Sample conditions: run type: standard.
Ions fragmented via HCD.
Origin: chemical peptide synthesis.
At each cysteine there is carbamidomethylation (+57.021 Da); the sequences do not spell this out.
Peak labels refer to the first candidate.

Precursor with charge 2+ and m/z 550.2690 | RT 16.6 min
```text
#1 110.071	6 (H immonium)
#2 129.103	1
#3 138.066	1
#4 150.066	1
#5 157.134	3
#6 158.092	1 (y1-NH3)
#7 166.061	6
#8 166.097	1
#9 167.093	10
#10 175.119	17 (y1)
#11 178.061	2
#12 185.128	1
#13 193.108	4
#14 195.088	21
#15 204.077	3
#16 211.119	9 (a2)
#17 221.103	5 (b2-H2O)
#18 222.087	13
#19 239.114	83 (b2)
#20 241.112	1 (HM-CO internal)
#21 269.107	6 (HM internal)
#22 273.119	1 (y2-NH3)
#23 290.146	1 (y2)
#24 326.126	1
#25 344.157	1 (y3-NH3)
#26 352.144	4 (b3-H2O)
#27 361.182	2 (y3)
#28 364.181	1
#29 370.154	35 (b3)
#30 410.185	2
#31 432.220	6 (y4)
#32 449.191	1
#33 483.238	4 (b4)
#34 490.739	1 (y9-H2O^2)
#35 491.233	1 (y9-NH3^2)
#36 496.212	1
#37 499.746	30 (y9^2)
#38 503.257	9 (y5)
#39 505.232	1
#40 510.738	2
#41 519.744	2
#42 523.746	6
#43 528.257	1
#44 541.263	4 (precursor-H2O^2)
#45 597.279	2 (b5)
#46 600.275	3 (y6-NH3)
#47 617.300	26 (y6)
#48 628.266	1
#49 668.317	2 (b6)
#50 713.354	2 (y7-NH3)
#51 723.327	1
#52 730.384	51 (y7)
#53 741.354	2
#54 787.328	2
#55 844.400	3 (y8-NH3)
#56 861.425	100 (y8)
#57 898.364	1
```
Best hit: THMLNAAADR
Posterior probability: 0.99
Modifications: none | Monoisotopic mass: 1098.5240 Da | Precursor error: -0.5 ppm | Intensity explained: 81% | Order not shown by the fragments: none